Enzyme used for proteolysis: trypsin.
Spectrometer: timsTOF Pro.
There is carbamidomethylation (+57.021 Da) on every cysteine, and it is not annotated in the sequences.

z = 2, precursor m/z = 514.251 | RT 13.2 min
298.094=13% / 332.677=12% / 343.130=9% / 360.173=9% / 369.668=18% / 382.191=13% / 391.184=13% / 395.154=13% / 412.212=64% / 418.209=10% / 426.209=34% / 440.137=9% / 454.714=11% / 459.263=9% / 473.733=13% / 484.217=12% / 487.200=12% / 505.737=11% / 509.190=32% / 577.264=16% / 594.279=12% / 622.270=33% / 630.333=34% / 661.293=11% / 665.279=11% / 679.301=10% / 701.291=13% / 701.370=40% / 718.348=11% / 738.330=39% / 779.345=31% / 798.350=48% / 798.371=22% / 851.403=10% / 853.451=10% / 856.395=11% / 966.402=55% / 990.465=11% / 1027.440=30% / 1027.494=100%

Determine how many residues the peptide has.
Residue count: 9.

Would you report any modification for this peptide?
None to report.

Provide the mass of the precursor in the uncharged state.
1026.487 Da; that is (m/z − 1.00728) times 2.

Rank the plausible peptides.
{"TKPHCNIGT": "high, 99%"}

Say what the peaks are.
[(1027.494, "prec"), (798.350, "y7"), (738.330, "b6"), (426.209, "b7 2+"), (369.668, "b6 2+"), (701.291, "y6"), (505.737, "prec-NH3 2+")]

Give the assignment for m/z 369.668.
The ion b6 2+ gives the peak at m/z 369.668; it corresponds to the first 6 residues (TKPHCN), charge 2+.

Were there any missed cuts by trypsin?
None were missed.

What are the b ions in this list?
b6 and b7.

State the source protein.
Elongation factor Tu (tufA, Q99QM0), residues 9 to 17.